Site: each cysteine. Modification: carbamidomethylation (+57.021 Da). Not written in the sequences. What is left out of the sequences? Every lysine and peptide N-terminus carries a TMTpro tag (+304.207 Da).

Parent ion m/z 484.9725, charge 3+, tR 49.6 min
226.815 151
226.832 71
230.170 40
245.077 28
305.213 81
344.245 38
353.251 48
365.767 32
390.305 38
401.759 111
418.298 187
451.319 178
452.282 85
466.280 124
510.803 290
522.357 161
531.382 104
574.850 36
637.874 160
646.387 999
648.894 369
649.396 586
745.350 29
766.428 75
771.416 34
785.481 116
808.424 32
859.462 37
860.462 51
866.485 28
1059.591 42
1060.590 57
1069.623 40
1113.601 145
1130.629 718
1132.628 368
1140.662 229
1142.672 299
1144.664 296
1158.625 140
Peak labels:
451.32 → y1
522.36 → y2
766.43 → y4
418.30 → b1
531.38 → b2
344.25 → b3++
401.76 → b4++
466.28 → b5++
785.48 → b4-NH3
390.31 → a1
305.21 → cleaved tag
Peptide: LLRDEAK (0.99)
PTMs: only the fixed ones | Chemical formula: C52[13C]14H115N13[15N]4O18 | Calculated mass: 1451.8957 Da | Mass error: -0.0 ppm | Matched intensity: 18% | Cleavages seen: 6 of 6 | Protein: Electron transfer flavoprotein subunit beta (etfB, Q6MRQ2) | Position in protein: 249-255 | Neutral mass: 1451.896 Da

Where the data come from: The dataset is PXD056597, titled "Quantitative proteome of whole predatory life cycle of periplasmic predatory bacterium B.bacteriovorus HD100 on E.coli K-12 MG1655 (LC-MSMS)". The sample comes from Bdellovibrio bacteriovorus HD100. Protease used: trypsin. Note that the instrument was Orbitrap Fusion Lumos.